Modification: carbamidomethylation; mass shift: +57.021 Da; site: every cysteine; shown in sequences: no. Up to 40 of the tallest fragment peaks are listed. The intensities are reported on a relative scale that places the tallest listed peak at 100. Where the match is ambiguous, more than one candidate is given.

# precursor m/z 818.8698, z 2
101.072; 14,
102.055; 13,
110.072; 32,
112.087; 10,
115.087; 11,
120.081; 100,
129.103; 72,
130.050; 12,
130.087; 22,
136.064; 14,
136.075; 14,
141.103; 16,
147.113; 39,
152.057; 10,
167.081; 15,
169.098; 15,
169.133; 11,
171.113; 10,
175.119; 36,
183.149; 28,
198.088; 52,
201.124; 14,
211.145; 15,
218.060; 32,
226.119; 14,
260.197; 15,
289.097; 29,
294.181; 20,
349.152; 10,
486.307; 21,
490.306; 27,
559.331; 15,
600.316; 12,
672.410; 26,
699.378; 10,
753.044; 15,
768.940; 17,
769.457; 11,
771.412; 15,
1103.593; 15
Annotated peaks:
147.11,y1
294.18,y2
490.31,y4
218.06,b2
289.10,b3
129.10,y1-18
130.09,y1-17
672.41,y6-98
1103.59,y10-98
120.08,imm F
Best match: GCAFSCAILS(+79.97)PVFK (very high, 99%)
Mods: phosphorylation on S10
Chemical formula: C70H110N17O22PS2
Monoisotopic mass: 1635.7190 Da
Error: +3.7 ppm
Observed mass: 1635.725 Da
Residues whose order the peaks leave open: G1-C2, F4-S10, P11-V12

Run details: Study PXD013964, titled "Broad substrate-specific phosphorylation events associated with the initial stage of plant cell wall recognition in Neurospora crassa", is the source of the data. The sample material stems from Neurospora crassa. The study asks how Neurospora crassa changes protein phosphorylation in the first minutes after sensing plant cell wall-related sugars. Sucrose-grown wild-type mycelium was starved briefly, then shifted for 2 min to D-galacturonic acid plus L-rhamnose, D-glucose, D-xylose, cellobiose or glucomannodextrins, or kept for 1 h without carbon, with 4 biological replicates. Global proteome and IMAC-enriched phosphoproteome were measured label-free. Recorded for this sample: strain: FGSC 2489; genotype: wild type; medium: Vogel's salts, pre-grown on 2% sucrose; treatment: D-galacturonic acid + L-rhamnose; dose: 1 mM each; time: 2 minute; extract: IMAC phosphopeptide enrichment. These spectra were measured on Q Exactive.